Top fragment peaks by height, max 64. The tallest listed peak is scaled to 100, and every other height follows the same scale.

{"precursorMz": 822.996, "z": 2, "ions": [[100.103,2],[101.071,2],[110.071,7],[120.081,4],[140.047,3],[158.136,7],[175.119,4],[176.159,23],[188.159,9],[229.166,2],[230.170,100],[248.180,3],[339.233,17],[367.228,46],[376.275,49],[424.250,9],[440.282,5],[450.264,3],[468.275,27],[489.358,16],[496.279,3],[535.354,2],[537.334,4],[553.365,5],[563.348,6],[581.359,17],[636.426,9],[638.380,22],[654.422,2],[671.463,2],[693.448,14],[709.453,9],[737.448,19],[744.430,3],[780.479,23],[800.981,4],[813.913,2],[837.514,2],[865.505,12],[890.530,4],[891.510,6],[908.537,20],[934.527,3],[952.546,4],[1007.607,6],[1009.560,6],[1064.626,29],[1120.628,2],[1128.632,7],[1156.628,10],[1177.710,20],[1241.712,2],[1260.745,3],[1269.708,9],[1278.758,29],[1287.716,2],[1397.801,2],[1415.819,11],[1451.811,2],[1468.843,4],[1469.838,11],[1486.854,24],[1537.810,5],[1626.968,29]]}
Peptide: [TMT6plex]-HTLGVQSGFIK[TMT6plex] (99%)
Calculated monoisotopic mass: 1643.9765 Da | Share of listed intensity explained: 78% | Cleavages seen: 10 of 10 | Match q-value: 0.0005 | Precursor neutral mass: 1643.977 Da | Order not shown by the fragments: none
Identified fragments: {"230.17": "cleaved tag", "376.28": "y1", "367.23": "b1", "1278.76": "y10", "1064.63": "y8", "468.28": "b2", "780.48": "y5", "638.38": "b4", "908.54": "y6", "1177.71": "y9", "737.45": "b5", "339.23": "a1", "581.36": "b3", "489.36": "y2", "693.45": "y4", "865.51": "b6", "1156.63": "b9", "424.25": "b6-H2O²⁺", "1269.71": "b10", "636.43": "y3", "709.45": "a5", "110.07": "Imm-H", "1128.63": "a9", "563.35": "b3-H2O", "891.51": "y6-NH3", "1007.61": "y7", "1009.56": "b8", "553.37": "a3", "440.28": "a2", "120.08": "Imm-F", "890.53": "y6-H2O", "952.55": "b7", "450.26": "b2-H2O", "1260.75": "y10-H2O", "496.28": "b8-H2O²⁺", "934.53": "b7-H2O", "1241.71": "a10", "101.07": "Imm-Q", "837.51": "a6"}

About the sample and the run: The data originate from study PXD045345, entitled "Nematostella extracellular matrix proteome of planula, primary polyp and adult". Derived from Nematostella vectensis. Sample details: material: decellularized mesoglea (extracellular matrix). The digestion used trypsin. The measurements were made on Q Exactive.